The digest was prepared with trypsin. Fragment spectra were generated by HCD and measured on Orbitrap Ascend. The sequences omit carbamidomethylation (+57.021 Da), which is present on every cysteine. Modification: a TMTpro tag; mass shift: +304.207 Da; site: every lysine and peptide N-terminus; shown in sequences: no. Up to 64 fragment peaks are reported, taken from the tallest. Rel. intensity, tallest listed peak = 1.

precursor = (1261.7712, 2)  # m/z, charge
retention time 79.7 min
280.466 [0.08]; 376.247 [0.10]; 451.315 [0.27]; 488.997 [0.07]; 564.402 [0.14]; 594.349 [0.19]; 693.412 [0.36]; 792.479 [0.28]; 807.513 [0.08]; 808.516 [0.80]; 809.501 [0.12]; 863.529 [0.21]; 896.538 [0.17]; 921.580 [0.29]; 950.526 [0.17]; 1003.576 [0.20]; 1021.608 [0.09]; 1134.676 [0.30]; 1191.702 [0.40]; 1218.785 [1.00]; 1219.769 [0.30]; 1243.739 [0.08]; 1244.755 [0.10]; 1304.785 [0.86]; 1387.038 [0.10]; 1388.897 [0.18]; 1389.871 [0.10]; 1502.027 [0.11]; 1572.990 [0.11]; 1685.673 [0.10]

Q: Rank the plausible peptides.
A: AFAVVASALGIPSLLPFLK
Conf.: firm, 99%

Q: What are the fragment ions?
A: 1218.785 y8; 1304.785 b11; 808.516 y4; 1191.702 b10; 693.412 b4; 1134.676 b9; 792.479 b5; 451.315 y1; 863.529 b6; 1003.576 b8-H2O; 594.349 b3; 1388.897 y10; 564.402 y2; 1572.990 y12; 376.247 b1; 1021.608 b8

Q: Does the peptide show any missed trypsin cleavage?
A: No, none.

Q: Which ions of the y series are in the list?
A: y1, y2, y4, y8, y10 and y12.